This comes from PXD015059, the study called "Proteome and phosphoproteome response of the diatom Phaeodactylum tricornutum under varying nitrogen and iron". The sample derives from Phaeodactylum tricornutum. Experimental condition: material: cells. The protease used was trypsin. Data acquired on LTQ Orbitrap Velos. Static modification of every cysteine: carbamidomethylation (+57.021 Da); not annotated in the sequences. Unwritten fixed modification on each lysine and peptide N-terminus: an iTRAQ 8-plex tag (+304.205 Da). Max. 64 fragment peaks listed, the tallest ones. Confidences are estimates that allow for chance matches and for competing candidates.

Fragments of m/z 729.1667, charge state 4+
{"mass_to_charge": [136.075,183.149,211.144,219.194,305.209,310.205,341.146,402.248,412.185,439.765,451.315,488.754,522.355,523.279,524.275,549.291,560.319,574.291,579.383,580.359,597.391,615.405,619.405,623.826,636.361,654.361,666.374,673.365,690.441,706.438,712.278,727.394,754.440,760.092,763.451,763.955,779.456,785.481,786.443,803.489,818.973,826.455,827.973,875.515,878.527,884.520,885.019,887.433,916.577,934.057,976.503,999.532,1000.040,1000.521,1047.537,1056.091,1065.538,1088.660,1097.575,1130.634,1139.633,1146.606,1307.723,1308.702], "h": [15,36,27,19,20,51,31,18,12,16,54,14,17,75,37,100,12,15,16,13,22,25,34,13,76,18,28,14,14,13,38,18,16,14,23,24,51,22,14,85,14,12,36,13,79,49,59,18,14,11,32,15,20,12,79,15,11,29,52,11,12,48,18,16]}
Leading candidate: W[Dioxidation]LPAGDAVLEM[Oxidation]IVLHLPSPAK
Assignment confidence: leaning, 80%
Also possible: W[Dioxidation]LPAGDAVLEMIVLH[Oxidation]LPSPAK - doubtful, 10%
Source protein: Tr-type G domain-containing protein (PTTT1_LOCUS10886, A0A8J9X1A3)
Measured neutral mass: 2912.638 Da
Matched peaks (top candidate): 451.315 = y1, 522.355 = y2, 619.405 = y3, 310.205 = y3²⁺, 706.438 = y4, 803.489 = y5, 402.248 = y5²⁺, 916.577 = y6, 763.451 = y11²⁺, 827.973 = y12²⁺, 884.520 = y13²⁺, 934.057 = y14²⁺, 1139.633 = y19²⁺, 760.092 = y19³⁺, 523.279 = b1, 636.361 = b2, 976.503 = b6, 1047.537 = b7, 1146.606 = b8, 999.532 = b15²⁺, 1056.091 = b16²⁺, 785.481 = y5-H2O, 754.440 = y11-H2O²⁺, 818.973 = y12-H2O²⁺, 875.515 = y13-H2O²⁺, 1130.634 = y19-H2O²⁺, 786.443 = b4-H2O, 183.149 = internal LP-CO, 211.144 = internal LP, 341.146 = internal PAGD, 305.209 = whole tag, 763.955 = y11²⁺+i, 885.019 = y13²⁺+i, 1000.040 = b15²⁺+i